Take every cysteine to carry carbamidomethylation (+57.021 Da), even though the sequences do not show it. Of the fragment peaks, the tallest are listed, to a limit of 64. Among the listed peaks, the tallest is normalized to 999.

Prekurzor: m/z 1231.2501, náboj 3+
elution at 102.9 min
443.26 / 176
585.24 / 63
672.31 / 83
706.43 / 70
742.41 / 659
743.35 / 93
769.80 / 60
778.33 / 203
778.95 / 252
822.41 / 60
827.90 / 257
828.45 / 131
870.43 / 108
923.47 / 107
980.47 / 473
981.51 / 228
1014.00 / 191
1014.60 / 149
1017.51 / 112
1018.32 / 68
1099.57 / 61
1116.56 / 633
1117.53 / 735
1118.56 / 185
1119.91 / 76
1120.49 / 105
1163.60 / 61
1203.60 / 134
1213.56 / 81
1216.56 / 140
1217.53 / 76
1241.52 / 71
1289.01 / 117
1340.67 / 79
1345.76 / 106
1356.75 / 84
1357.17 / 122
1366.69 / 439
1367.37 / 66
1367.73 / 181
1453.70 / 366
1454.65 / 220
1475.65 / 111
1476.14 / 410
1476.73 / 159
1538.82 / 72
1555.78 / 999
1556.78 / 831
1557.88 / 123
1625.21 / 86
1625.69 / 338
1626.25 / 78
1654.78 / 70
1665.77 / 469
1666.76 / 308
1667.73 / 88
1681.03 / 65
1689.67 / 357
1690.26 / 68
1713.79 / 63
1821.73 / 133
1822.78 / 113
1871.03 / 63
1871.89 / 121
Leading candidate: [-17.0265]-QRPVYDGAFVSYSPDGVTDVPLEVHGTYTDGAPAK
Chance of being right: 99%
Also possible: none in contention
PTMs: cyclisation to pyroglutamate on the N-terminus
Formula: C166H243N41O55
Error: -5.2 ppm
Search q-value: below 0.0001
Protein: Altered inheritance of mitochondria protein 24, mitochondrial (AB1Y20_002566, A0AB34J9F1)
Species: Prymnesium parvum
Precursor neutral mass: 3690.728 Da
Residues the ladder does not order: Q1-D6, G7-A8, P14-D15, G16-V17, T18-D19, P21-L22, Y28-D30, G31-A32, P33-K35
Identified fragments:
ion	m/z
y15	1555.78
y15 isotope	1556.78
y11	1117.53
b6	742.41
b10	1116.56
y10	980.47
b15	1665.77
b12	1366.69
y29++	1476.14
b13	1453.70
b32++	1689.67
b30++	1625.69
b15 isotope	1666.76
y16++	827.90
y10 isotope	981.51
b13 isotope	1454.65
y15++	778.33
y20++	1014.00
y11 isotope	1118.56
y5	443.26
y12	1216.56
b11	1203.60
b17	1821.73
y25++	1289.01
b17 isotope	1822.78
b9	1017.51
b8	870.43
y9	923.47
y13	1345.76
b6 isotope	743.35
b25++	1356.75
y12 isotope	1217.53
y22++	1119.91
y15-NH3	1538.82
y16	1654.78
b9 isotope	1018.32
y18	1871.03
y23++	1163.60
y8	822.41

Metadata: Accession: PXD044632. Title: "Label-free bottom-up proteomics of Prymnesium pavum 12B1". Sample: Prymnesium parvum. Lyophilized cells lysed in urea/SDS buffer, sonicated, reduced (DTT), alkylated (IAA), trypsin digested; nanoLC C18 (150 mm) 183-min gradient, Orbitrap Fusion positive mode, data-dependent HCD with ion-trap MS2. The digest was prepared with trypsin. Note that the data were acquired on Orbitrap Fusion with CID fragmentation. Expect fragment mass errors of up to 0.5 m/z.